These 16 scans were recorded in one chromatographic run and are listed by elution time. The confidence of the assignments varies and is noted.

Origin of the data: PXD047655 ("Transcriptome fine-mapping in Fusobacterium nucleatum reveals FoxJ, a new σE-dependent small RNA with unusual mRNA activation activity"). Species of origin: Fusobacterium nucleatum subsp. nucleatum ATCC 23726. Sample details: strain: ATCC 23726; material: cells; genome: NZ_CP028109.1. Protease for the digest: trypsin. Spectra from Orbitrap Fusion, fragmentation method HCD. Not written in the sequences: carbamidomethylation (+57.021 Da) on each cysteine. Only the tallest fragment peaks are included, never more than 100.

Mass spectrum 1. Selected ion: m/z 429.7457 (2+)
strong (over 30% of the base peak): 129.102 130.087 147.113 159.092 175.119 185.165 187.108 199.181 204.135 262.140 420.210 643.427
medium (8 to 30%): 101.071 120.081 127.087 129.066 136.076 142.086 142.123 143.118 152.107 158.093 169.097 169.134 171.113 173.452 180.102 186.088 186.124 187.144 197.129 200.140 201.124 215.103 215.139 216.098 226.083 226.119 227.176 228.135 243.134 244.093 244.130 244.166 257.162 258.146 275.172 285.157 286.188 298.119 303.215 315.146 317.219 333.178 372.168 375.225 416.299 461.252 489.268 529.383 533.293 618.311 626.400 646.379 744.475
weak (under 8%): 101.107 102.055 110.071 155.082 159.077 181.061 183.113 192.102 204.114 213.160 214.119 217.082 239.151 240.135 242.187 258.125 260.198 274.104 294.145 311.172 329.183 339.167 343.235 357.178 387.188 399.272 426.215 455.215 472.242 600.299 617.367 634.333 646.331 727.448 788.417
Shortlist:
1) IVNAWQK | 0.90
Fragment annotation: 101.071: imm. Q | 101.107: imm. K | 129.102: y1-H2O | 130.087: y1-NH3 | 147.113: y1 | 159.092: imm. W | 185.165: a2 | 213.160: b2 | 257.162: y2-H2O | 258.146: y2-NH3 | 275.172: y2 | 461.252: y3 | 646.331: y5

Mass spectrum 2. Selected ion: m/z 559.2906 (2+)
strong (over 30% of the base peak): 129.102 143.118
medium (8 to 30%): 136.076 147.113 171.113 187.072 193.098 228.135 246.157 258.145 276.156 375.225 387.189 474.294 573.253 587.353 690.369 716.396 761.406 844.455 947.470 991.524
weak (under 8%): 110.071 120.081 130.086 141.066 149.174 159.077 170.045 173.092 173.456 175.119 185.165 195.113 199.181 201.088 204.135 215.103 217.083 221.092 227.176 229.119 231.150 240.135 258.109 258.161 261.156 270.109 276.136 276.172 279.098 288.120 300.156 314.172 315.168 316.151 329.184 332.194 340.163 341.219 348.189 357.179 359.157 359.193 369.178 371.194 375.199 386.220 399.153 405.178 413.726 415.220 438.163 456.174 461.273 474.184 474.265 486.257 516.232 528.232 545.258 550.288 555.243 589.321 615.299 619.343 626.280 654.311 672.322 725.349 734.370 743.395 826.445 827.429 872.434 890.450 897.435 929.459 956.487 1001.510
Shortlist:
1) GIGEATDVVEK | 0.99
Fragment annotation: 129.102: y1-H2O | 130.086: y1-NH3 | 143.118: a2 | 147.113: y1 | 159.077: int GE-CO | 171.113: b2 | 173.092: int AT | 187.072: int GE | 201.088: int EA | 215.103: int DV | 217.083: int TD | 228.135: b3 | 229.119: int VE | 258.109: int GEA | 258.145: y2-H2O | 270.109: int ATD-H2O | 276.156: y2 | 288.120: int ATD | 300.156: int IGE | 314.172: int DVV | 316.151: int TDV | 329.184: a4 | 357.179: b4 | 359.157: int GEAT | 371.194: int IGEA | 375.225: y3 | 387.189: int ATDV | 415.220: int TDVV | 474.294: y4 | 550.288: precursor-H2O²⁺ | 589.321: y5 | 626.280: b7-H2O | 690.369: y6 | 725.349: b8-H2O | 743.395: y7-H2O | 761.406: y7 | 872.434: y8-H2O | 890.450: y8 | 929.459: y9-H2O | 947.470: y9
Likely also present: GYYDGTLSGGK/2 at m/z 559.26, with 204.135: y2 | 221.092: b2 | 261.156: y3 | 348.189: y4 | 461.273: y5 | 619.343: y7 | 734.370: y8 | 897.435: y9

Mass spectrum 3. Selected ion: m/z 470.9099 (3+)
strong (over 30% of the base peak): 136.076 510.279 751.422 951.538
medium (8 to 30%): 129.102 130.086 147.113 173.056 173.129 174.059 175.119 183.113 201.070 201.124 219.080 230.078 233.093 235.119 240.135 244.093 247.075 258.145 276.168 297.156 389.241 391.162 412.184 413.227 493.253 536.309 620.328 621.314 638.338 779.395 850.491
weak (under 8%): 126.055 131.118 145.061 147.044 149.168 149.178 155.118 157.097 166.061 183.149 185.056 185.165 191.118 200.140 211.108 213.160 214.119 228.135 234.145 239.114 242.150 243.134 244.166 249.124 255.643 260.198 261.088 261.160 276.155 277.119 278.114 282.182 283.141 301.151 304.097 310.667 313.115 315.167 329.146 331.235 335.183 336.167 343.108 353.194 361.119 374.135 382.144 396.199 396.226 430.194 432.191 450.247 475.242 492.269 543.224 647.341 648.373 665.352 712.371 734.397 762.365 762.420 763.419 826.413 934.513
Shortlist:
1) MDGGVTVLQPHTR | 0.99
Fragment annotation: 175.119: y1 | 214.119: int GGV | 219.080: a2 | 230.078: int DGG | 240.135: int GVT-H2O | 247.075: b2 | 255.643: y4²⁺ | 258.145: int GVT | 276.168: y2 | 304.097: b3 | 310.667: y5-H2O²⁺ | 315.167: int GGVT | 329.146: int DGGV | 336.167: int PHT | 343.108: b4-H2O | 361.119: b4 | 396.199: y3-NH3 | 413.227: y3 | 492.269: y4-H2O | 493.253: y4-NH3 | 510.279: y4 | 543.224: b6-H2O | 620.328: y5-H2O | 621.314: y5-NH3 | 638.338: y5 | 734.397: y6-NH3 | 751.422: y6 | 850.491: y7 | 934.513: y8-NH3 | 951.538: y8

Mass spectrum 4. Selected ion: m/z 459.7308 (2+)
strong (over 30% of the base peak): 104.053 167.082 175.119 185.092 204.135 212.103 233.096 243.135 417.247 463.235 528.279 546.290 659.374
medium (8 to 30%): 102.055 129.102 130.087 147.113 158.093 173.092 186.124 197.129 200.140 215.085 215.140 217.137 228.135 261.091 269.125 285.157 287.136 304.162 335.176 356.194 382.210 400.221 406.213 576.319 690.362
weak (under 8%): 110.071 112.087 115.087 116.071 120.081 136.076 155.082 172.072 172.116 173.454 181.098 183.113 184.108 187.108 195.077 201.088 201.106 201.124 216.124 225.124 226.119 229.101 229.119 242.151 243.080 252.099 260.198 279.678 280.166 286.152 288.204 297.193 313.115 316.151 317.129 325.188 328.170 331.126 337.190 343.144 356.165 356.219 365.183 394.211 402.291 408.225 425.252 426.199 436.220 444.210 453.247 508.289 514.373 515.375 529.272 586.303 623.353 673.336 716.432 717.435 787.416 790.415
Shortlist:
1) MPNIGAMGK | 0.99
Fragment annotation: 104.053: imm. M | 129.102: y1-H2O | 130.087: y1-NH3 | 147.113: y1 | 186.124: y2-H2O | 187.108: y2-NH3 | 201.106: a2 | 204.135: y2 | 229.101: b2 | 335.176: y3 | 343.144: b3 | 394.211: y8²⁺ | 406.213: y4 | 463.235: y5 | 576.319: y6 | 673.336: y7-NH3 | 690.362: y7 | 787.416: y8

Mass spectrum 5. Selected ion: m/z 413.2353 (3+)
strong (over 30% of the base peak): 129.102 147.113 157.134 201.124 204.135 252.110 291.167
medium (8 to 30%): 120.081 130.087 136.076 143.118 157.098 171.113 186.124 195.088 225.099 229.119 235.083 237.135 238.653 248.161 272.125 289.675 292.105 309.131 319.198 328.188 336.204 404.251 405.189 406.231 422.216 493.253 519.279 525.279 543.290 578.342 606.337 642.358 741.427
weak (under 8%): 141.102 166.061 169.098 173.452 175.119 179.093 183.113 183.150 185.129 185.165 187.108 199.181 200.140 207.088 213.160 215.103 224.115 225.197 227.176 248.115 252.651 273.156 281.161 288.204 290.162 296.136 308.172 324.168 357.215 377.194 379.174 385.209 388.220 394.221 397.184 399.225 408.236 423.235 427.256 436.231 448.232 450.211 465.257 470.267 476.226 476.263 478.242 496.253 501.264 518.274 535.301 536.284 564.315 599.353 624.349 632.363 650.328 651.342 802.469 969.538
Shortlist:
1) AINHGLIDLSGK | 0.99
Fragment annotation: 129.102: y1-H2O | 130.087: y1-NH3 | 147.113: y1 | 157.134: a2 | 185.129: b2 | 186.124: y2-H2O | 187.108: y2-NH3 | 204.135: y2 | 273.156: y3-H2O | 281.161: b3-H2O | 291.167: y3 | 308.172: y6-NH3²⁺ | 309.131: int NHG | 399.225: int GLID | 404.251: y4 | 408.236: a4 | 422.216: int INHG | 436.231: b4 | 465.257: a5 | 470.267: y9²⁺ | 476.226: b5-NH3 | 493.253: b5 | 501.264: y5-H2O | 519.279: y5 | 578.342: a6 | 606.337: b6 | 632.363: y6 | 802.469: y8
Likely also present: LGVDIVVHSATK/3 at m/z 413.58, with 171.113: b2 | 248.161: y2 | 319.198: y3 | 385.209: b4 | 406.231: y4 | 543.290: y5 | 642.358: y6 | 741.427: y7 | 969.538: y9

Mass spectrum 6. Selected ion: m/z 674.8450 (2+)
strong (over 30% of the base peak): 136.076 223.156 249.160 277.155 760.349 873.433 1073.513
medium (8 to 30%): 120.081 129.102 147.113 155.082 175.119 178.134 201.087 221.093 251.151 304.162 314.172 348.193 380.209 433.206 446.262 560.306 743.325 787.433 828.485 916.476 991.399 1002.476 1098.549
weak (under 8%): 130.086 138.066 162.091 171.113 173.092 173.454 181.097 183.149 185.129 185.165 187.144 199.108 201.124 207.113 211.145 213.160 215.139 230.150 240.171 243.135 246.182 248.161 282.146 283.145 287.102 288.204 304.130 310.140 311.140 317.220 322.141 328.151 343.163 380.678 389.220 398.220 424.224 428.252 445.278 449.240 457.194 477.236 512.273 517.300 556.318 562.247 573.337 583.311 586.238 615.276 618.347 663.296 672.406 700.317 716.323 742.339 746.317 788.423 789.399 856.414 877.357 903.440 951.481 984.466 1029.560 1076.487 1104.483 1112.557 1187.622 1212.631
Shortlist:
1) HIFYLDNPTTK | 0.90
Fragment annotation: 120.081: imm. F | 129.102: y1-H2O | 130.086: y1-NH3 | 136.076: imm. Y | 147.113: y1 | 223.156: a2 | 230.150: y2-H2O | 248.161: y2 | 251.151: b2 | 343.163: int LDN | 380.209: b3-H2O | 398.220: b3 | 424.224: int IFY | 428.252: y4-H2O | 446.262: y4 | 560.306: y5 | 788.423: y7 | 789.399: b6 | 903.440: b7 | 951.481: y8 | 1098.549: y9
Likely also present: YIAELPTEEER/2 at m/z 675.33, with 175.119: y1 | 277.155: b2 | 304.162: y2 | 348.193: b3 | 433.206: y3 | 477.236: b4 | 562.247: y4 | 663.296: y5 | 760.349: y6 | 873.433: y7 | 1002.476: y8 | 1073.513: y9

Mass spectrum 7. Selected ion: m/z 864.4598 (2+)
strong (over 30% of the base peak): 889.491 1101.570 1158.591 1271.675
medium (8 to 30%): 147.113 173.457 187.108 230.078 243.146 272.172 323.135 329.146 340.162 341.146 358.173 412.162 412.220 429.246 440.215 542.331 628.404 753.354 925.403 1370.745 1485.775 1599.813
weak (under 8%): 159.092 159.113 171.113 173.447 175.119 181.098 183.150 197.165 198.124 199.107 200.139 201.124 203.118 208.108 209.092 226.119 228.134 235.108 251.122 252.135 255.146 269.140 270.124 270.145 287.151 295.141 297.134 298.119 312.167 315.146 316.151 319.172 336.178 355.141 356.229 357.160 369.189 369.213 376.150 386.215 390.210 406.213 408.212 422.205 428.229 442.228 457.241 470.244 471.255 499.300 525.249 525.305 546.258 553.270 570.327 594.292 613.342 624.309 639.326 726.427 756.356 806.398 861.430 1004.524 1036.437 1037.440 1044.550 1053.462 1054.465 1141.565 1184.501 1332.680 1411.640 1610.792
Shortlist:
1) KNDVLGPDYLNLNPR | 0.99
Fragment annotation: 171.113: int LG | 175.119: y1 | 200.139: int LN-CO | 226.119: b2-NH3 | 228.134: int LN | 230.078: int ND | 243.146: b2 | 255.146: y2-NH3 | 272.172: y2 | 329.146: int NDV | 340.162: b3-H2O | 341.146: b3-NH3 | 358.173: b3 | 369.189: y3-NH3 | 376.150: int PDY | 386.215: y3 | 429.246: a4 | 440.215: b4-NH3 | 442.228: int NDVL | 457.241: b4 | 499.300: y4 | 542.331: a5 | 570.327: b5 | 613.342: y5 | 726.427: y6 | 889.491: y7 | 1004.524: y8 | 1101.570: y9 | 1141.565: y10-NH3 | 1158.591: y10 | 1271.675: y11 | 1370.745: y12 | 1485.775: y13 | 1599.813: y14

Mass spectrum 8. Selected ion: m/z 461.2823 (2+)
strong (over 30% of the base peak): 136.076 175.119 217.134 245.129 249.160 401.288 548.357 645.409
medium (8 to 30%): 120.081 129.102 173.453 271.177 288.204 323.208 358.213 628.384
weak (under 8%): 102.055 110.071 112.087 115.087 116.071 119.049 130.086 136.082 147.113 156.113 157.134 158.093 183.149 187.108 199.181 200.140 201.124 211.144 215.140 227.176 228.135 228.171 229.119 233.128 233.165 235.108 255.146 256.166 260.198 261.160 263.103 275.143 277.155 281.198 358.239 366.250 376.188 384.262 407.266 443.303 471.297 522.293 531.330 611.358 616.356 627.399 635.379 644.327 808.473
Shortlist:
1) IYPFLLR | 0.99
Fragment annotation: 112.087: imm. R-NH3 | 120.081: imm. F | 136.076: imm. Y | 158.093: y1-NH3 | 175.119: y1 | 199.181: int LL-CO | 217.134: int PF-CO | 227.176: int LL | 233.165: int FL-CO | 245.129: int PF | 249.160: a2 | 261.160: int FL | 271.177: y2-NH3 | 277.155: b2 | 288.204: y2 | 323.208: y5²⁺ | 358.213: int PFL | 384.262: y3-NH3 | 401.288: y3 | 471.297: int PFLL | 531.330: y4-NH3 | 548.357: y4 | 616.356: b5-H2O | 628.384: y5-NH3 | 645.409: y5 | 808.473: y6

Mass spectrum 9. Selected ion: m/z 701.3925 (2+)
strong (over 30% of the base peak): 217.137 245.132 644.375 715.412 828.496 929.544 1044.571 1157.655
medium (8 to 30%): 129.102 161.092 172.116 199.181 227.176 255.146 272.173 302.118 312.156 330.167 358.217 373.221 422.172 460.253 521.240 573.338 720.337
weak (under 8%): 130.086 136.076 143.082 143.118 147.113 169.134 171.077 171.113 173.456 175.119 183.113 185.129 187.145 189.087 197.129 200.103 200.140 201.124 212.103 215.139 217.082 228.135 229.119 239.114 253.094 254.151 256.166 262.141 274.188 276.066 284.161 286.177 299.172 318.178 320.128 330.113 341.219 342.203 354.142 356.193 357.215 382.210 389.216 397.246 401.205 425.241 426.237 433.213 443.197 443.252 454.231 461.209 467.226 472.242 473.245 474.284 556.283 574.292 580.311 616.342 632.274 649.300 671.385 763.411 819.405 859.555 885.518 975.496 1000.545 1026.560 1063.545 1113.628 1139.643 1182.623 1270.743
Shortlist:
1) MLLDTIAAISTPR | 0.99
Fragment annotation: 143.082: int AA | 175.119: y1 | 183.113: int IS-H2O | 185.129: int IA | 187.145: int TI-CO | 197.129: int TI-H2O | 199.181: int LL-CO | 201.124: int IS | 215.139: int TI | 217.082: int DT | 217.137: a2 | 227.176: int LL | 229.119: int LD | 245.132: b2 | 255.146: y2-NH3 | 256.166: int IAA | 272.173: y2 | 286.177: int TIA | 312.156: int LDT-H2O | 330.167: int LDT | 342.203: int LLD | 356.193: y3-NH3 | 357.215: int TIAA | 358.217: b3 | 373.221: y3 | 401.205: int DTIA | 443.252: int LLDT | 460.253: y4 | 473.245: b4 | 556.283: b5-H2O | 573.338: y5 | 574.292: b5 | 644.375: y6 | 715.412: y7 | 828.496: y8 | 929.544: y9 | 1026.560: y10-H2O | 1044.571: y10 | 1139.643: y11-H2O | 1157.655: y11 | 1270.743: y12
Likely also present: TSMLLITHDLGVVAQVCDK/3 at m/z 700.70, with 147.113: y1 | 189.087: b2 | 262.141: y2 | 320.128: b3 | 422.172: y3 | 433.213: b4 | 521.240: y4 | 649.300: y5 | 720.337: y6 | 819.405: y7 | 975.496: y9 | 1182.623: b11

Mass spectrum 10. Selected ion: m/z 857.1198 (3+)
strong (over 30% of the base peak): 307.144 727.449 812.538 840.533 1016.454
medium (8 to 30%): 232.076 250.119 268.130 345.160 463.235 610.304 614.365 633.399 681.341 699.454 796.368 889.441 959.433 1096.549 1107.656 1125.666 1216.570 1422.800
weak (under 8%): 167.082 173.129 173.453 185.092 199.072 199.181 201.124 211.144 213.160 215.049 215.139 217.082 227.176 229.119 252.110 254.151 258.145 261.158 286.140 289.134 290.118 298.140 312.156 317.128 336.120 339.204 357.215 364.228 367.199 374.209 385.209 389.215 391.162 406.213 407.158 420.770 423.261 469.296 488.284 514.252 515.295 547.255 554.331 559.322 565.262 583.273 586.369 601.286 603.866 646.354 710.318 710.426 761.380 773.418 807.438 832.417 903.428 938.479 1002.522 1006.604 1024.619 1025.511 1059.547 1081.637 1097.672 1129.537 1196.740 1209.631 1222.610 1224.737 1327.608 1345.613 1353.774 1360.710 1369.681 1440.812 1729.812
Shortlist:
1) RGLTSVIIPSTVESIGYDAFGVCK | 0.99
Fragment annotation: 167.082: int PS-H2O | 173.129: int TV-CO | 185.092: int PS | 199.072: int ES-H2O | 199.181: int II-CO | 201.124: int TV | 211.144: int IP | 213.160: int VI | 215.139: int LT | 217.082: int ES | 227.176: int II | 229.119: int VE | 258.145: int SIG | 268.130: int PST-H2O | 286.140: int PST | 289.134: y2-H2O | 290.118: y2-NH3 | 307.144: y2 | 317.128: int GVC | 336.120: int GYD | 364.228: b7²⁺ | 385.209: int PSTV | 391.162: int DAFG | 406.213: y3 | 407.158: int GYDA | 420.770: b8²⁺ | 463.235: y4 | 469.296: b9²⁺ | 514.252: int PSTVE | 515.295: b5 | 554.331: b11-H2O²⁺ | 586.369: a6 | 601.286: int PSTVES | 603.866: b12-H2O²⁺ | 610.304: y5 | 614.365: b6 | 681.341: y6 | 699.454: a7 | 710.426: b7-NH3 | 727.449: b7 | 796.368: y7 | 812.538: a8 | 840.533: b8 | 959.433: y8 | 1006.604: b10-H2O | 1016.454: y9 | 1024.619: b10 | 1097.672: a11 | 1107.656: b11-H2O | 1125.666: b11 | 1129.537: y10 | 1196.740: a12 | 1216.570: y11 | 1224.737: b12 | 1327.608: y12-H2O | 1345.613: y12 | 1353.774: b13 | 1422.800: b14-H2O | 1440.812: b14 | 1729.812: y16

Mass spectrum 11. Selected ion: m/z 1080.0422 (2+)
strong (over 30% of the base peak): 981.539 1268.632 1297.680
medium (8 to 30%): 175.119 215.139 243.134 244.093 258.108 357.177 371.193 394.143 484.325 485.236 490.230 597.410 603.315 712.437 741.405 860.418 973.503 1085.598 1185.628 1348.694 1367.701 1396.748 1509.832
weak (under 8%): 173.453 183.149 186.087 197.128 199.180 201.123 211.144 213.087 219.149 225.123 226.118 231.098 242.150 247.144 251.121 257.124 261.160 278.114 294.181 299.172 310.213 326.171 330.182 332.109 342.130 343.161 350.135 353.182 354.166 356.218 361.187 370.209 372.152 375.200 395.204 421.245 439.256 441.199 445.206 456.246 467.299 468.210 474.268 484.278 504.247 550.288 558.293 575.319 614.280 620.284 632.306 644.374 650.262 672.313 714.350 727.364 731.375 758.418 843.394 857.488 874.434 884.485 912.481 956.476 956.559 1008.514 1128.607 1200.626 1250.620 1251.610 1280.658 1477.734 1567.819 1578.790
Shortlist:
1) FMDAGQLVPDEVVNGLVAER | 0.99
Fragment annotation: 175.119: y1 | 244.093: int DAG | 251.121: a2 | 257.124: int AGQ | 299.172: int GQL | 310.213: int LVP | 342.130: int PDE | 370.209: int AGQL | 372.152: int DAGQ | 375.200: y3 | 394.143: b3 | 441.199: int VPDE | 474.268: y4 | 644.374: y6 | 650.262: b6 | 758.418: y7 | 857.488: y8 | 956.559: y9 | 1085.598: y10 | 1200.626: y11 | 1280.658: y12-NH3 | 1297.680: y12 | 1396.748: y13 | 1509.832: y14

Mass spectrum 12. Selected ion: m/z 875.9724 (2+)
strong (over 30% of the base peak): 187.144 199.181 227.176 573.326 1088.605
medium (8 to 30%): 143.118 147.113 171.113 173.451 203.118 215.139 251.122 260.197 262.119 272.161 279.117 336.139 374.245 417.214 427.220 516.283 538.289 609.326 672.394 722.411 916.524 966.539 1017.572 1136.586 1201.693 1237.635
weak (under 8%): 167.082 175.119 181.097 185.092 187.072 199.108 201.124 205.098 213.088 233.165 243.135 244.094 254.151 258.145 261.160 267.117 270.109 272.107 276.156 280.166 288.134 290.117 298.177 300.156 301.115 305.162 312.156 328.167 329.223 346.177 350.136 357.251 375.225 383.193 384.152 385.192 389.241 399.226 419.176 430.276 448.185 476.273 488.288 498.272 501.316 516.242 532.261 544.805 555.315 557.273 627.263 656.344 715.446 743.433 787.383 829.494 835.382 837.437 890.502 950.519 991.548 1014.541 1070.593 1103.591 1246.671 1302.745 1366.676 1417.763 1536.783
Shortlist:
1) IIFMGTPTFAVPSLEK | 0.90
Fragment annotation: 147.113: y1 | 199.181: a2 | 227.176: b2 | 258.145: y2-H2O | 272.107: int MGT-H2O | 276.156: y2 | 280.166: int PSL-H2O | 290.117: int MGT | 298.177: int PSL | 300.156: int TPT | 328.167: int PTF-H2O | 336.139: int FMG | 346.177: int PTF | 374.245: b3 | 389.241: y3 | 417.214: int PTFA | 427.220: int PSLE | 476.273: y4 | 516.283: int PTFAV | 544.805: y10²⁺ | 555.315: y5-H2O | 573.326: y5 | 672.394: y6 | 743.433: y7 | 890.502: y8 | 991.548: y9 | 1070.593: y10-H2O | 1088.605: y10 | 1246.671: y12
Likely also present: FGGADTLATSNTIAAAIR/2 at m/z 875.46, with 175.119: y1 | 205.098: b2 | 262.119: b3 | 430.276: y4 | 448.185: b5 | 501.316: y5 | 715.446: y7 | 829.494: y8 | 916.524: y9 | 1017.572: y10 | 1201.693: y12 | 1302.745: y13 | 1417.763: y14

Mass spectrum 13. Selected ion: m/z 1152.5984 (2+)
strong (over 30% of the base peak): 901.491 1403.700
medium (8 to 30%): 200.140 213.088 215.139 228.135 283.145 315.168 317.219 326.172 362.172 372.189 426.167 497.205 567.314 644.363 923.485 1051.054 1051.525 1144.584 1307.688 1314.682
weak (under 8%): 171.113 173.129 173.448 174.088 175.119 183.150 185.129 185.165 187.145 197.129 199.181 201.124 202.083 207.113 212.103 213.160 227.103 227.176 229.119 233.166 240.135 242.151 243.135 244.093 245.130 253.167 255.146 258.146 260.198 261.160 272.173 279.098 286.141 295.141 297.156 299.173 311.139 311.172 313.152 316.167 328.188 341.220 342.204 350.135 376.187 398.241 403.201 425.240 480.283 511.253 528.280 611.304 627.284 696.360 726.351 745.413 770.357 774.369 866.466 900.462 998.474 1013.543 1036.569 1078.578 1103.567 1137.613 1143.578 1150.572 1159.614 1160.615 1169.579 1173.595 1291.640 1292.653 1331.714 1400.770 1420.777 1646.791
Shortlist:
1) IREEMQIIFQDPFASLNPR | 0.45
2) LREEMQIIFQDPFASLNPR | 0.45
Fragment annotation under the best match: 175.119: y1 | 253.167: b2-NH3 | 255.146: y2-NH3 | 272.173: y2 | 297.156: int SLN-H2O | 315.168: int SLN | 316.167: int PFA | 403.201: int PFAS | 511.253: b4-NH3 | 528.280: b4 | 770.357: b6-NH3 | 900.462: b7 | 901.491: y8 | 1013.543: b8 | 1143.578: precursor-H2O²⁺ | 1144.584: y10 | 1160.615: b9 | 1291.640: y11 | 1292.653: y11+i | 1403.700: b11

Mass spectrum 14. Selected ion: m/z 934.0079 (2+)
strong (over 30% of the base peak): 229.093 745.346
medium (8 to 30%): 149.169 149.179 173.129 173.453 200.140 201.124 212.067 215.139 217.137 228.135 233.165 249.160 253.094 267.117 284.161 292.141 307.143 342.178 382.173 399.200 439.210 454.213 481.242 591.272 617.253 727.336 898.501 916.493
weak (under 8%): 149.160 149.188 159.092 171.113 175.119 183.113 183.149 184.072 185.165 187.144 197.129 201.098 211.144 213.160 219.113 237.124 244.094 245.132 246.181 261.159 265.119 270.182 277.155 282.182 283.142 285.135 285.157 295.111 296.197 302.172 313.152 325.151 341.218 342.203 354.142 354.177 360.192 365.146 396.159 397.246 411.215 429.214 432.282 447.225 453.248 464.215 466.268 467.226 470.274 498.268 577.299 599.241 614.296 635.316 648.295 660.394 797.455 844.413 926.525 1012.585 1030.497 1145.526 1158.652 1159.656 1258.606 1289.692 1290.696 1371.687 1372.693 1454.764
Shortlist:
1) LSLTYMFITHDLSVVK | 0.90
Fragment annotation: 173.129: a2 | 183.113: b2-H2O | 201.124: b2 | 246.181: y2 | 296.197: b3-H2O | 397.246: b4-H2O | 432.282: y4 | 660.394: y6 | 797.455: y7 | 898.501: y8 | 1158.652: y10 | 1289.692: y11 | 1290.696: y11+i
Likely also present: NNLGVILDWVPGHFCK/2 at m/z 934.98, with 229.093: b2 | 307.143: y2 | 342.178: b3 | 399.200: b4 | 454.213: y3 | 498.268: b5 | 591.272: y4 | 648.295: y5 | 745.346: y6 | 844.413: y7 | 1030.497: y8 | 1145.526: y9 | 1258.606: y10 | 1371.687: y11

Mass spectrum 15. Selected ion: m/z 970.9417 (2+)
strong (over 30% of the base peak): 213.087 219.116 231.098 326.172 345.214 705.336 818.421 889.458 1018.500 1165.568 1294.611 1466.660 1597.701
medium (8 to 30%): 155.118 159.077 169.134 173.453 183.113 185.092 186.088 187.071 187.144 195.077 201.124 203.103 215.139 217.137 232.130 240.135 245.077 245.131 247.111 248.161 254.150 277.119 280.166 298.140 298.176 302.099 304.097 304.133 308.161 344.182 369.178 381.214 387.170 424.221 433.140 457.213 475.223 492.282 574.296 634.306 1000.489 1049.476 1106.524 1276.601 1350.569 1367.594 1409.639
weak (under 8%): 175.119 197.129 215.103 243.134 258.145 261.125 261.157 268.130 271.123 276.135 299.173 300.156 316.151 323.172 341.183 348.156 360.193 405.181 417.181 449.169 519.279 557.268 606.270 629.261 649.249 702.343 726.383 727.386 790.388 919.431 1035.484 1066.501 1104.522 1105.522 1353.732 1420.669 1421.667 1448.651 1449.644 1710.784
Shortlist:
1) ETIMGDEFEAIMRGENV | 0.99
Fragment annotation: 159.077: int GE-CO | 187.071: int GE | 187.144: int TI-CO | 197.129: int TI-H2O | 203.103: a2 | 213.087: b2-H2O | 215.103: y2-NH3 | 215.139: int TI | 217.137: int IM-CO | 231.098: b2 | 232.130: y2 | 245.077: int DE | 245.131: int IM | 277.119: int EF | 302.099: int GDE | 304.097: int MGD | 326.172: b3-H2O | 344.182: b3 | 348.156: int FEA | 417.181: int IMGD | 433.140: int MGDE | 449.169: int GDEF | 457.213: b4-H2O | 475.223: b4 | 557.268: y5-NH3 | 574.296: y5 | 629.261: b6-H2O | 705.336: y6 | 818.421: y7 | 889.458: y8 | 1000.489: y9-H2O | 1018.500: y9 | 1165.568: y10 | 1276.601: y11-H2O | 1294.611: y11 | 1367.594: b12 | 1409.639: y12 | 1448.651: y13-H2O | 1449.644: y13-NH3 | 1466.660: y13 | 1597.701: y14 | 1710.784: y15

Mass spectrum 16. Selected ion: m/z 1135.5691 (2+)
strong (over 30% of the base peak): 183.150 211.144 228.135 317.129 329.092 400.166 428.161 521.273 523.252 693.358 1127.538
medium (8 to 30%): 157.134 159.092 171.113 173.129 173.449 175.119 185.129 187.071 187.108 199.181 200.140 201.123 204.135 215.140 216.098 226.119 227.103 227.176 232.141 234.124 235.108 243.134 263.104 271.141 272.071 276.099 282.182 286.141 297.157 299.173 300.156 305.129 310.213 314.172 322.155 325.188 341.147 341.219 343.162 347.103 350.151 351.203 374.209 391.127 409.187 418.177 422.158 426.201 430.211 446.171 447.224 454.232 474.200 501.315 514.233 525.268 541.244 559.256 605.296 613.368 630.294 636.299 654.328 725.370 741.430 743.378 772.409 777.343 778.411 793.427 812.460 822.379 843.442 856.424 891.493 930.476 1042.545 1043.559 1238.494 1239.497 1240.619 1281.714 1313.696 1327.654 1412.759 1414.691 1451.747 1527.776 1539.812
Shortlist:
1) ECGVLLAISSLPSSYGIGDFGK | 0.99
Fragment annotation: 187.108: y2-NH3 | 204.135: y2 | 228.135: int GIG | 272.071: b2-H2O | 286.141: int IGD | 317.129: int CGV | 329.092: b3-H2O | 343.162: int GIGD | 347.103: b3 | 351.203: y3 | 418.177: a4 | 428.161: b4-H2O | 430.211: int CGVL | 446.171: b4 | 523.252: y5 | 541.244: b5-H2O | 559.256: b5 | 605.296: int PSSYGI | 654.328: b6-H2O | 693.358: y7 | 725.370: b7-H2O | 743.378: b7 | 856.424: y8 | 1127.538: y11 | 1240.619: y12 | 1327.654: y13 | 1414.691: y14 | 1527.776: y15